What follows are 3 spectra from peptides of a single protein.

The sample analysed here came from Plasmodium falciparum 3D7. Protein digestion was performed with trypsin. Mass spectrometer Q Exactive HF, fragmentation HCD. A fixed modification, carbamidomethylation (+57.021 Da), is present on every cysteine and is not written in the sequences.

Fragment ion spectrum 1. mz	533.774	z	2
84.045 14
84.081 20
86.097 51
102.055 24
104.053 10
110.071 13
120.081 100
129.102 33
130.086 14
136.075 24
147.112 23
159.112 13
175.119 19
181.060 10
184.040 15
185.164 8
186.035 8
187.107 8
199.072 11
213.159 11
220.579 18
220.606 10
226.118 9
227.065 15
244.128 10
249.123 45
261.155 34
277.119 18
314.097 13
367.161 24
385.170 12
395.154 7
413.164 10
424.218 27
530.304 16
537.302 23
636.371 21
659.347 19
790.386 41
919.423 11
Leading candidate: EDSVVLYNK
Certainty: very strong, 99%
Lower-ranked matches: none found
Labelled peaks: 84.045 -> immonium E-H2O; 84.081 -> immonium K-NH3; 86.097 -> immonium L/I; 102.055 -> a1; 129.102 -> y1-H2O; 130.086 -> y1-NH3; 136.075 -> immonium Y; 147.112 -> y1; 227.065 -> b2-H2O; 244.128 -> y2-NH3; 261.155 -> y2; 314.097 -> b3-H2O; 413.164 -> b4-H2O; 424.218 -> y3; 537.302 -> y4; 636.371 -> y5

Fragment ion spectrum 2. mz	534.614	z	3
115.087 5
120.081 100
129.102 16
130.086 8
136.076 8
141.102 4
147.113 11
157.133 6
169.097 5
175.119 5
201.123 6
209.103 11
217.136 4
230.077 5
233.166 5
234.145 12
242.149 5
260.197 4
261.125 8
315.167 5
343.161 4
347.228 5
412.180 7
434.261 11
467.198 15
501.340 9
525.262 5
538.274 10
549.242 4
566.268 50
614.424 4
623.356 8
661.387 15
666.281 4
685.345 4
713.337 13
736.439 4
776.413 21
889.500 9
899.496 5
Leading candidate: AHGSNVFLDGGLSLSK
Certainty: very strong, 99%
Lower-ranked matches: none found
Labelled peaks: 120.081 -> immonium F; 129.102 -> y1-H2O; 130.086 -> y1-NH3; 147.113 -> y1; 201.123 -> internal-LS; 209.103 -> b2; 230.077 -> internal-DGG; 234.145 -> y2; 315.167 -> internal-GGLS; 343.161 -> internal-LDGG; 347.228 -> y3; 434.261 -> y4; 467.198 -> b5; 538.274 -> a6; 549.242 -> b6-NH3; 566.268 -> b6; 661.387 -> y7; 685.345 -> a7; 713.337 -> b7; 776.413 -> y8; 889.500 -> y9

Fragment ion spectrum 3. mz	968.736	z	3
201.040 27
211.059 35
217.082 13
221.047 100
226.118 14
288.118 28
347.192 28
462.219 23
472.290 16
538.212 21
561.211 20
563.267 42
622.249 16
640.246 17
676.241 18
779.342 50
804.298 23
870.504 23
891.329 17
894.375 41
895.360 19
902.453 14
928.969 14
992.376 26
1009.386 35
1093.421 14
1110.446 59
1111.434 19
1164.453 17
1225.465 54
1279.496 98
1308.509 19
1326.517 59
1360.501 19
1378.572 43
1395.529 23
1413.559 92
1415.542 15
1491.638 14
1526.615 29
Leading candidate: DKSDDDQSTTADVLSTDTDDSETDAEK
Certainty: very strong, 99%
Lower-ranked matches: none found
Labelled peaks: 217.082 -> internal-TD; 226.118 -> b2-H2O; 288.118 -> internal-TAD; 347.192 -> y3; 462.219 -> y4; 538.212 -> b10-H2O++; 561.211 -> b5; 563.267 -> y5; 640.246 -> b12++; 676.241 -> b6; 779.342 -> y7; 804.298 -> b7; 891.329 -> b8; 894.375 -> y8; 992.376 -> b9; 1009.386 -> y9; 1093.421 -> b10; 1110.446 -> y10; 1164.453 -> b11; 1225.465 -> y11; 1279.496 -> b12; 1308.509 -> y12-H2O; 1326.517 -> y12; 1378.572 -> b13; 1395.529 -> y13-H2O; 1413.559 -> y13; 1491.638 -> b14; 1526.615 -> y14

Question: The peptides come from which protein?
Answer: Rhoptry neck protein 3 (PF3D7_1252100, Q8I4R5).